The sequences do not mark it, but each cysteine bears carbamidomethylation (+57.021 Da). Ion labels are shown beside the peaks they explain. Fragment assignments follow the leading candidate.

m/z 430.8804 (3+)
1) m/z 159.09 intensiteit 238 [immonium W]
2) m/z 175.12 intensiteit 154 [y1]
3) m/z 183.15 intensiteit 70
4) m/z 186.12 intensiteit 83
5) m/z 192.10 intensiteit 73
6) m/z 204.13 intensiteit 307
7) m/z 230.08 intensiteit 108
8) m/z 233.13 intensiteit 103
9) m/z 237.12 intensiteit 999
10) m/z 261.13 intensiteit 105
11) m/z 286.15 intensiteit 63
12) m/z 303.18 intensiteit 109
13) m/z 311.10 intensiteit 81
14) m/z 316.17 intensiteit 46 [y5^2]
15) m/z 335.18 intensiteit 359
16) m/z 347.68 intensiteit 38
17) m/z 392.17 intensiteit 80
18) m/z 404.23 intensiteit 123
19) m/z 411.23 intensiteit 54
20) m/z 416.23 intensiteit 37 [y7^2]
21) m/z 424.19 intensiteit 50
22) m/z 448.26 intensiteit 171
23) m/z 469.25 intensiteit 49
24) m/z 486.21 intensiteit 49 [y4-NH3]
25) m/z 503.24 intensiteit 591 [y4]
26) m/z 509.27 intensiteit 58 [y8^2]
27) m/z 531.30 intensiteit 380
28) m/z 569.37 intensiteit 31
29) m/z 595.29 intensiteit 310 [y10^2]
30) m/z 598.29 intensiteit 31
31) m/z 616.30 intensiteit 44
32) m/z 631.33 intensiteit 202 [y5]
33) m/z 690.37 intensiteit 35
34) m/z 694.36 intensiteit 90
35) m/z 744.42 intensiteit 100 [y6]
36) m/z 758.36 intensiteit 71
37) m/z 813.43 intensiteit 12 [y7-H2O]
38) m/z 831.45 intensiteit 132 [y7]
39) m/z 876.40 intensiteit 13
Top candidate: TGDWSIKPACR, probability 0.99
Modified residues: only the fixed ones
Theoretical neutral mass: 1289.6187 Da
Explained intensity: 34%
Protein match: Beta-2-glycoprotein 1 (LOC106564885, A0A1S3L7B6)
Residues the ladder does not order: G2-D3, P8-C10

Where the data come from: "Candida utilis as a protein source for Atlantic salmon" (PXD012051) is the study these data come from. The sample was sourced from Salmo salar. Sample conditions: material: blood plasma. Proteolysis was carried out with trypsin. The experiment used Q Exactive as its mass spectrometer.